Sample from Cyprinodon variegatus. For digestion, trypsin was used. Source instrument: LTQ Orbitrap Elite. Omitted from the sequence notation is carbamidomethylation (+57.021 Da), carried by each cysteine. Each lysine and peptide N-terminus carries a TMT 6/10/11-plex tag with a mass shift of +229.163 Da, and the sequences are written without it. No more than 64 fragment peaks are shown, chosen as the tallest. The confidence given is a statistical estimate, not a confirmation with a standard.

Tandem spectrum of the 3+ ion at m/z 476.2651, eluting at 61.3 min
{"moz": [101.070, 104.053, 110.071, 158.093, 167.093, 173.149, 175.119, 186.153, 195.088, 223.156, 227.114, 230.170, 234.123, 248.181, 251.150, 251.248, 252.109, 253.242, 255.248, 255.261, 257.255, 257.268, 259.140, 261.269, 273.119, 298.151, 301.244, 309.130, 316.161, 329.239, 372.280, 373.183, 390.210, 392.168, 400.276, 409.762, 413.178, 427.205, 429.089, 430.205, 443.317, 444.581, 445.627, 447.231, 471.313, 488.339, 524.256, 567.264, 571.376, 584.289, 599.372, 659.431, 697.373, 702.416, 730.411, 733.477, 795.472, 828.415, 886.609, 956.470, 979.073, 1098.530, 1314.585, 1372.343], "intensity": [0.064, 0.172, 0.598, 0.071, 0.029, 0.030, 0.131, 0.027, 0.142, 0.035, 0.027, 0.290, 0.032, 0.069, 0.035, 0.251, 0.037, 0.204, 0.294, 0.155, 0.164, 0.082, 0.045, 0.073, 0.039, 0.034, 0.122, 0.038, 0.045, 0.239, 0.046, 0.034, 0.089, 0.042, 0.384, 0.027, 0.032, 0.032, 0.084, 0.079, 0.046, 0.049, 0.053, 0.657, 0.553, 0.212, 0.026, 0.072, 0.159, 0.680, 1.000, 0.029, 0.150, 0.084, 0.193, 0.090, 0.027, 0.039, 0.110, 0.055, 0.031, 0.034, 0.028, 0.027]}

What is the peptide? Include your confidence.
VAAQMLHGGGTR - very high, 99%

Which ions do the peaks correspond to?
101.070	immonium Q
104.053	immonium M
110.071	immonium H
158.093	y1-NH3
167.093	internal HG-CO
175.119	y1
195.088	internal HG
223.156	internal LH-CO
230.170	intact tag
251.150	internal LH
252.109	internal HGG
259.140	y2-NH3
273.119	internal GGGT
301.244	a1
309.130	internal HGGG
316.161	y3-NH3
329.239	b1
372.280	a2
373.183	y4-NH3
390.210	y4
400.276	b2
430.205	y5-NH3
443.317	a3
447.231	y5
471.313	b3
567.264	y6-NH3
571.376	a4
584.289	y6
599.372	b4
697.373	y7
702.416	a5
730.411	b5
828.415	y8
956.470	y9

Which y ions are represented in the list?
y1, y4, y5, y6, y7, y8 and y9.

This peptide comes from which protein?
Carnitine O-acetyltransferase (A0A3Q2E176), residues 300 to 311 (not unique: other genes encoding it, 1).

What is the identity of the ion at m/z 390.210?
The ion y4 gives the peak at m/z 390.210; it corresponds to the last 4 residues (GGTR), charge 1+.